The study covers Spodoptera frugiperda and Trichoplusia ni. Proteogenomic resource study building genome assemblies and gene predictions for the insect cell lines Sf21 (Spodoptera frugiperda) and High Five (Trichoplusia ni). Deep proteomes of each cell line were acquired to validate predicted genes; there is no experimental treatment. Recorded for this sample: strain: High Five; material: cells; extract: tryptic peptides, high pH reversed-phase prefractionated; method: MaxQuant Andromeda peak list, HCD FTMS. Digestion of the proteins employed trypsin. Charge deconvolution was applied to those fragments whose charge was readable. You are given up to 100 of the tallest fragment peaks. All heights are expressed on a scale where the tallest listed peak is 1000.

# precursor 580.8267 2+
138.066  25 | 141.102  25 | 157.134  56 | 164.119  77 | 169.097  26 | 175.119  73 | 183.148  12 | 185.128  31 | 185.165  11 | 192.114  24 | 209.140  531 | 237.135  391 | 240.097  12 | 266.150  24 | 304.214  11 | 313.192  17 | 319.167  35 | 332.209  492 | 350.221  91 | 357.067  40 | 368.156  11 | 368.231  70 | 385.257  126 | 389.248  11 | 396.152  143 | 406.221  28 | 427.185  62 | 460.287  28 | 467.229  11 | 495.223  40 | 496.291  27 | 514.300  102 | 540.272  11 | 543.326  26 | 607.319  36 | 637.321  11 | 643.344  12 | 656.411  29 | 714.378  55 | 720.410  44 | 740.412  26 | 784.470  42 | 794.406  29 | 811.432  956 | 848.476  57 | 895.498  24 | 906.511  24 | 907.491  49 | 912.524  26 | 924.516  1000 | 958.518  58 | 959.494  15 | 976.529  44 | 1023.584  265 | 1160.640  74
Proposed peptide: ALQQLM[Oxidation]ATLR
Confidence: 90%
Modifications: oxidation on M6; Elemental formula: C49H89N15O15S; Theoretical neutral mass: 1159.6383 Da; Mass error: +0.4 ppm; Explained intensity: 12%; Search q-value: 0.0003; Measured neutral mass: 1159.639 Da
Assignments: 1160.64 parent | 175.12 y1 | 958.52 y8-H2O | 848.48 y7 | 157.13 a2 | 720.41 y6 | 976.53 y8 | 784.47 y7-CH4SO | 607.32 y5 | 185.13 b2 | 656.41 y6-CH4SO | 460.29 y4 | 543.33 y5-CH4SO | 912.52 y8-CH4SO | 313.19 b3 | 959.49 y8-NH3 | 389.25 y3